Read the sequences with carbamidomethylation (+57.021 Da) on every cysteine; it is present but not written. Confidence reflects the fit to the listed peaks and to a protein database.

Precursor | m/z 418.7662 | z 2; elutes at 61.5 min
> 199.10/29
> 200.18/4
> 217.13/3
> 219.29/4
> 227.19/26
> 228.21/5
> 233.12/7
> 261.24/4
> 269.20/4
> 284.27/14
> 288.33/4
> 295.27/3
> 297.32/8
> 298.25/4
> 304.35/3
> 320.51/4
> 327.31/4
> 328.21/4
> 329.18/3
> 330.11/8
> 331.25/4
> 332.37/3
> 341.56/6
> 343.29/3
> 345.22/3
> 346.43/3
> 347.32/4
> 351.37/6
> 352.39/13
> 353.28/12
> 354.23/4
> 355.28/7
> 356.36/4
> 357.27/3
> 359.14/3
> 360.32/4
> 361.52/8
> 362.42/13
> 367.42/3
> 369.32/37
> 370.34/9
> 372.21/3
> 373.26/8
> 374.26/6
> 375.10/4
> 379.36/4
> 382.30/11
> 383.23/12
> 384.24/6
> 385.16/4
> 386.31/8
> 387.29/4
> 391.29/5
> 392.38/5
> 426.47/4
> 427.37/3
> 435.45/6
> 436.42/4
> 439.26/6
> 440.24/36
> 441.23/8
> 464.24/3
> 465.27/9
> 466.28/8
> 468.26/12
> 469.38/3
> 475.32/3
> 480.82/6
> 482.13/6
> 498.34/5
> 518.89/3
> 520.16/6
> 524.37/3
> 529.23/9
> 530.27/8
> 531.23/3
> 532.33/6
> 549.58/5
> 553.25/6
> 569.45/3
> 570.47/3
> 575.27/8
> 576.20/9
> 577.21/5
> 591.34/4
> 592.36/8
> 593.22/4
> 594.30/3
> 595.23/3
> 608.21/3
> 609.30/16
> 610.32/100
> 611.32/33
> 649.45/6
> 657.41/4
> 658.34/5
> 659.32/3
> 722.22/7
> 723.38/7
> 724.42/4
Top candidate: ILGLAPSR[+10.0083]
Estimated confidence: 99%
Lower-ranked matches: none in contention
Mods: a heavy SILAC label on R8
Formula: C31[13C]6H67N7[15N]4O10
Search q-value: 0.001
Source protein: Calcium load-activated calcium channel (TMCO1, Q9UM00)
Taxon: Homo sapiens
Observed mass: 835.518 Da
Peak assignments:
* 199.10 = a2
* 227.19 = b2
* 284.27 = b3
* 362.42 = y7(2+)
* 369.32 = y3
* 370.34 = y3 M+1
* 440.24 = y4
* 441.23 = y4 M+1
* 468.26 = b5
* 469.38 = b5 M+1
* 592.36 = y6-18
* 593.22 = y6-18 M+1
* 610.32 = y6
* 611.32 = y6 M+1

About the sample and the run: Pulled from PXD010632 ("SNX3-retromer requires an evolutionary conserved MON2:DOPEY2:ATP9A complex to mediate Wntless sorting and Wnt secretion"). Origin (species): Homo sapiens. Recorded for this sample: strain: RPE-1; material: cell lysate; extract: GFP nanotrap immunoprecipitation; silac channels: GFP (light), GFP-SNX3 (medium), GFP-SNX12 (heavy). Peptides were generated by digestion with trypsin. Fragmentation was carried out by CID, with LTQ Orbitrap Velos as the instrument. Fragment masses are of low resolution, good to about 0.5 m/z.